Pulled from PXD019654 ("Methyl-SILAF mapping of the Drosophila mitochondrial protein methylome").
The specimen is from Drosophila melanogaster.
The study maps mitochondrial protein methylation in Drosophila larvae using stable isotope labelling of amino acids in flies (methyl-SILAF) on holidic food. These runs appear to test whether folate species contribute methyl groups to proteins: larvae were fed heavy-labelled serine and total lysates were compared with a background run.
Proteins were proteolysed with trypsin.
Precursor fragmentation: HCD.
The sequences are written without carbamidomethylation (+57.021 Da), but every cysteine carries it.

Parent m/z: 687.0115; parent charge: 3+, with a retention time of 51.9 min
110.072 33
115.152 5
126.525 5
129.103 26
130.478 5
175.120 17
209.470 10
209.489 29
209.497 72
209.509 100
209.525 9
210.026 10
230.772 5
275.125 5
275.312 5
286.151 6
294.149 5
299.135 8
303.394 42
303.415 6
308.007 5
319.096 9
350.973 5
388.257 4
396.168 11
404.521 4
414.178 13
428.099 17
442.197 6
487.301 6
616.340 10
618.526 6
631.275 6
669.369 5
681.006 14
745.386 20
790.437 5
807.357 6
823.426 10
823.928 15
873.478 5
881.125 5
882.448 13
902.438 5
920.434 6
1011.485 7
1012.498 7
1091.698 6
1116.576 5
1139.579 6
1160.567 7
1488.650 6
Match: EFHHQQIKEHEEAIQR, probability 0.99
Chemical formula: C89H135N29O28 | Error: +4.6 ppm | Matched intensity: 30% | Bond coverage: 9 of 15 | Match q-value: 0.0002 | Protein match: ATP synthase F1 subunit epsilon (BcDNA:RE33866, Q0E8X8) | Termini: one end was not made by the enzyme | Residues the ladder does not order: E1-H3, H4-Q6, A13-Q15
Labelled peaks:
* 175.120 = y1
* 487.301 = y4
* 616.340 = y5
* 745.386 = y6
* 882.448 = y7
* 1011.485 = y8
* 1139.579 = y9
* 823.426 = y13^2
* 414.178 = b3
* 807.357 = b6
* 920.434 = b7
* 286.151 = y2-17
* 396.168 = b3-18
* 902.438 = b7-18
* 681.006 = prec-18^3
* 110.072 = immonium H
* 823.928 = y13^2 13C